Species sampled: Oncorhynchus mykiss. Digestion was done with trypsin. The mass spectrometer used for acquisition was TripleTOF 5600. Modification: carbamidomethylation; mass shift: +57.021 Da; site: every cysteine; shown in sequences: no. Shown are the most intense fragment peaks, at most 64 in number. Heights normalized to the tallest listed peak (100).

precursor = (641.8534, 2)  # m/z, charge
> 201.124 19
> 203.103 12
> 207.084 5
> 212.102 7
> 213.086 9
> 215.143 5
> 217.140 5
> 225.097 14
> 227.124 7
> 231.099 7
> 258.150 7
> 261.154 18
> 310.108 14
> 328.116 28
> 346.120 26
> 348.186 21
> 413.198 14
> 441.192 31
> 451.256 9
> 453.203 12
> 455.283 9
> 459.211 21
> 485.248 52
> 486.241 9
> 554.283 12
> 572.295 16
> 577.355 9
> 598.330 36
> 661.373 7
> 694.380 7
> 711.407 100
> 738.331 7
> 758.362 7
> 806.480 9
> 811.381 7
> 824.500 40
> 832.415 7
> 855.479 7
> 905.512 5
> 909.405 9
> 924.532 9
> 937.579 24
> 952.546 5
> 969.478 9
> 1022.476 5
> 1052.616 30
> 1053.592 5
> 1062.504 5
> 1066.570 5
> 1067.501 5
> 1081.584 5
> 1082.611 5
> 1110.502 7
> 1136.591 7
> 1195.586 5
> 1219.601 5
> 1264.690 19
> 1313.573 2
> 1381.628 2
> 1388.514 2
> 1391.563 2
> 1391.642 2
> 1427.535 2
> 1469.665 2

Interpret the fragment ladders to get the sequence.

The 2+ precursor at m/z 641.8534 corresponds to a neutral mass of 1281.692 Da.

Stepping through the y ions from the C-terminus, beginning from water plus a proton (19.018):
y2 261.154: +242.136 = a gap that fits E + L/I, or K + N (order open)
y3 348.186: +87.032 = S
y4 485.248: +137.062 = H
y5 598.330: +113.082 = L/I
y6 711.407: +113.077 = L/I
y7 824.500: +113.093 = L/I
y8 937.579: +113.079 = L/I
y9 1052.616: +115.037 = D
The gap from the last y ion to the whole peptide (MH+) is 230.08, which corresponds to a gap that fits E + T (order open)

For the b series, read from the N-terminus and start from a proton (1.007):
b2 231.099: +230.092 = a gap that fits E + T, or M + V (order open)
b3 346.120: +115.021 = D
b4 459.211: +113.091 = L/I
b5 572.295: +113.084 = L/I
b? 1136.591: +564.296 = an unresolved gap
Mass difference, last b ion to MH+ minus H2O: 128.10 = K

b 1136.591 plus y 261.154 differs from the neutral mass plus two protons by 114.04 = N

Together the steps give [230.092]DLLLLHSNK, with each open stretch written as its mass. L stands for leucine or isoleucine, which have the same mass.

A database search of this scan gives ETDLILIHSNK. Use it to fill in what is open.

Gap 230.092 -> ET (230.090)
Peptide mass: 1281.693 Da (calculated).

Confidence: confident, 99%
Peak labels:
- 261.154: y(2)
- 348.186: y(3)
- 485.248: y(4)
- 598.330: y(5)
- 711.407: y(6)
- 824.500: y(7)
- 937.579: y(8)
- 1052.616: y(9)
- 231.099: b(2)
- 346.120: b(3)
- 459.211: b(4)
- 572.295: b(5)
- 1136.591: b(10)
- 694.380: y(6)-17
- 806.480: y(7)-18
- 213.086: b(2)-18
- 328.116: b(3)-18
- 441.192: b(4)-18
- 554.283: b(5)-18
- 203.103: a(2)
- 225.097: internal-HS
- 455.283: internal-DLIL